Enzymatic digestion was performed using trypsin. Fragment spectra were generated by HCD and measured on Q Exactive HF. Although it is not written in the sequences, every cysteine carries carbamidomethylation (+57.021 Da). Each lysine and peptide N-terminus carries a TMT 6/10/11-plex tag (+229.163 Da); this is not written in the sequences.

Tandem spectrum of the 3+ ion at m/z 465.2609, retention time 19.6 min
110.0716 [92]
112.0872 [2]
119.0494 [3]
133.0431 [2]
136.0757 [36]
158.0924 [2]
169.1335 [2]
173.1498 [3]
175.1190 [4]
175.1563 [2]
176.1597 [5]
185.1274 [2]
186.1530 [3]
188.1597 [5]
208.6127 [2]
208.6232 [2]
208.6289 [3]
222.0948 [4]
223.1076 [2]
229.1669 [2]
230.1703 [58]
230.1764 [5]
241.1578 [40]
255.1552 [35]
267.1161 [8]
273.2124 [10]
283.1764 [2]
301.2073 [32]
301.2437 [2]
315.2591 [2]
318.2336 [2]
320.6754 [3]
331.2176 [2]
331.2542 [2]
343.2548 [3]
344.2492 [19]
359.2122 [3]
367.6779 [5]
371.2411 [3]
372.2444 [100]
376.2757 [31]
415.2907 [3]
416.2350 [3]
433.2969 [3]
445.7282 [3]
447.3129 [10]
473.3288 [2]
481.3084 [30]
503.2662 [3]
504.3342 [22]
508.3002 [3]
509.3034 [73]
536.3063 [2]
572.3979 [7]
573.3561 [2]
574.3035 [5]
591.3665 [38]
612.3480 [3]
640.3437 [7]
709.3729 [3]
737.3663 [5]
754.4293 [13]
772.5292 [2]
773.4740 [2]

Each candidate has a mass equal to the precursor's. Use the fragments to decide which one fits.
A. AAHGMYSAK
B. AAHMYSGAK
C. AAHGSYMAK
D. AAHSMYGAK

B.

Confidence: 99%
Peaks accounted for: y1+ = 376.2757 | y2+ = 447.3129 | y3+ = 504.3342 | y4+ = 591.3665 | y5+ = 754.4293 | b1+ = 301.2073 | b2+ = 372.2444 | b3+ = 509.3034 | b3++ = 255.1552 | b4+ = 640.3437 | b4++ = 320.6754 | b6++ = 445.7282 | y4-H2O+ = 573.3561 | a1+ = 273.2124 | a2+ = 344.2492 | a3+ = 481.3084 | a4+ = 612.3480 | immonium H = 110.0716 | immonium Y = 136.0757 | cleaved tag = 230.1703